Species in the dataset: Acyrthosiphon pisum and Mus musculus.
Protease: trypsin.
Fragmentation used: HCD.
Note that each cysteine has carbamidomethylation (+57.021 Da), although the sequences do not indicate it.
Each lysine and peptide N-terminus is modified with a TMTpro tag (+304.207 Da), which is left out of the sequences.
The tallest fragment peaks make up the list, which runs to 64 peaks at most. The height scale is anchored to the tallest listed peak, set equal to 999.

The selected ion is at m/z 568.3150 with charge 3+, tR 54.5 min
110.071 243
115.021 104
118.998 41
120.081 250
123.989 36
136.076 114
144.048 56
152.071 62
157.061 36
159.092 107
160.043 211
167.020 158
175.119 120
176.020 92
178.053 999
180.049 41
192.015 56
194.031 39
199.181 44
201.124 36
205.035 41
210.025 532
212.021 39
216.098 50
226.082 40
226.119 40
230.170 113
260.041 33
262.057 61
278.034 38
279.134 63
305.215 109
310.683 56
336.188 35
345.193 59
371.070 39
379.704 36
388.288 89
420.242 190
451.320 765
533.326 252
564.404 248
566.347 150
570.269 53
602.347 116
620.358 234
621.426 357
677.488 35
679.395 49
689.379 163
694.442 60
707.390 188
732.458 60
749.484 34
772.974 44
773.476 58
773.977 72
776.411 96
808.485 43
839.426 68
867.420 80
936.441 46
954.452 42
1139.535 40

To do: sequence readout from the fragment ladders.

At charge 3+, a precursor m/z of 568.3150 gives a neutral mass of 1701.923 Da.

Reading the y ions from the C-terminus, with water plus a proton (19.018) as the start:
y1 451.320: +432.302 = K(+304.21)
y2 564.404: +113.084 = L/I
y3 621.426: +57.022 = G
y4 749.484: +128.058 = Q
Whole peptide (MH+) minus the last y ion: 953.45 = a gap that this step does not resolve

Take a proton (1.007) as the start and read the b series from the N-terminus:
b1 420.242: +419.235 = D with the terminal +304.21
b2 533.326: +113.084 = L/I
b3 620.358: +87.032 = S
b4 707.390: +87.032 = S
b5 867.420: +160.030 = C(+57.02)
b6 954.452: +87.032 = S
b8 1139.535: +185.083 = a gap, perhaps A + N, or G + Q
Taking water and the last b ion from MH+ leaves 545.38 = a gap, perhaps K(+304.21) + L/I

The peptide matched here is DISSCSQGIK; its mass is calculated as 1701.922 Da. The steps do not tell L from I, so the letters chosen there are not shown by the ladders.

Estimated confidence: 99%
Assignments: intact tag at 305.215; b1 at 420.242; y1 at 451.320; b2 at 533.326; y2 at 564.404; b3-H2O at 602.347; b3 at 620.358; y3 at 621.426; a4 at 679.395; b4-H2O at 689.379; b4 at 707.390; y4-NH3 at 732.458; y4 at 749.484; a5 at 839.426; b5 at 867.420; b6-H2O at 936.441; b6 at 954.452; b8 at 1139.535